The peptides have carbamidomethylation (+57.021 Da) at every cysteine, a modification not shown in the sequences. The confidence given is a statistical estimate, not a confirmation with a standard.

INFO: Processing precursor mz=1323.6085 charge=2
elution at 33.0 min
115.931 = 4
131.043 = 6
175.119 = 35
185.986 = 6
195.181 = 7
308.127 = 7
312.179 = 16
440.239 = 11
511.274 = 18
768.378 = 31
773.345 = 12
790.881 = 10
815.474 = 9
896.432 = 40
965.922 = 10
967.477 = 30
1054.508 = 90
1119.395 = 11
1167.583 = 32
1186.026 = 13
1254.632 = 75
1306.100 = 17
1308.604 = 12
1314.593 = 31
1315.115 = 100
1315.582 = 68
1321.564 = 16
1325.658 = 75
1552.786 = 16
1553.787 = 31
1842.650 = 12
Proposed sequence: ASTSSEGSNSADNIASLSAQQEAQHR
Certainty: 0.90
Alternatives: none in contention
Calculated mass: 2645.1913 Da | Precursor error: +4.2 ppm | Explained intensity: 72% | Source protein: NHS-like protein 2 (NHSL2, Q5HYW2) | Residues: 527-552 | Measured neutral mass: 2645.202 Da | Stretches of unproven order: A1-D12, N13-I14, Q21-E22
Matched peaks: y_1 (175.119); y_2 (312.179); y_3 (440.239); y_4 (511.274); y_6 (768.378); y_7 (896.432); y_8 (967.477); y_9 (1054.508); y_10 (1167.583); y_11 (1254.632); precursor-H2O 2+ (1314.593); precursor-NH3 2+ (1315.115); b_14 (1321.564); y_12 (1325.658); y_14 (1552.786)

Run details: Sampled organism(s): Homo sapiens. Dissociation method: HCD.